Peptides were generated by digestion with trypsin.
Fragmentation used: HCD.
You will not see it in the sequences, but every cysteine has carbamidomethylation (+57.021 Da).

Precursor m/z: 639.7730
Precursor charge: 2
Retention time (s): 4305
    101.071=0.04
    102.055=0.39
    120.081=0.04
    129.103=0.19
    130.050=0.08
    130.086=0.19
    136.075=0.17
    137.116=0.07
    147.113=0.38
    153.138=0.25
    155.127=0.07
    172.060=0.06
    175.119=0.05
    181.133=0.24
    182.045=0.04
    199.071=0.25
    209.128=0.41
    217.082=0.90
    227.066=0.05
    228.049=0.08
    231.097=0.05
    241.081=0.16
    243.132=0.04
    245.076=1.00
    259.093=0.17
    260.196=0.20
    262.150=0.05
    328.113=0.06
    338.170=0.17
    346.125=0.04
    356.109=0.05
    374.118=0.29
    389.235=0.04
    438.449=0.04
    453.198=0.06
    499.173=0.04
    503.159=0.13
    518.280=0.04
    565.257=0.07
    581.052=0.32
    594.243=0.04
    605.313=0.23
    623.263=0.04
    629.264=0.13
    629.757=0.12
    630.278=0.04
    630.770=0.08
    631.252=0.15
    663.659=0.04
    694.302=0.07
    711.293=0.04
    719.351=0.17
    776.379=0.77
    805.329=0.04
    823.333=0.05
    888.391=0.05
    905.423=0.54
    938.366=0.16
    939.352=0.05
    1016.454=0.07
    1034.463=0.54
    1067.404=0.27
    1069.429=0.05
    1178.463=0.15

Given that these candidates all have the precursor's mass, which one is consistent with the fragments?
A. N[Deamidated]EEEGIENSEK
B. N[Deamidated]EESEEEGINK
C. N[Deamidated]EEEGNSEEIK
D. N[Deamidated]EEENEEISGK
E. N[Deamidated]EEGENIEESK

It is C, N[Deamidated]EEEGNSEEIK. For the b and y ions, the match counts are 8 for A, 5 for B, 12 for C, 7 for D and 7 for E.

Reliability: high
Assignments:
102.055: E immonium
129.103: y(1)-H2O
130.086: y(1)-NH3
147.113: y(1)
217.082: a(2)
227.066: b(2)-H2O
228.049: b(2)-NH3
231.097: internal EE-CO
241.081: internal EE-H2O
243.132: internal EI
245.076: b(2)
259.093: internal EE
260.196: y(2)
346.125: a(3)
356.109: b(3)-H2O
374.118: b(3)
389.235: y(3)
503.159: b(4)
518.280: y(4)
605.313: y(5)
630.770: parent-H2O++
631.252: parent-NH3++
719.351: y(6)
776.379: y(7)
888.391: y(8)-NH3
905.423: y(8)
1016.454: y(9)-H2O
1034.463: y(9)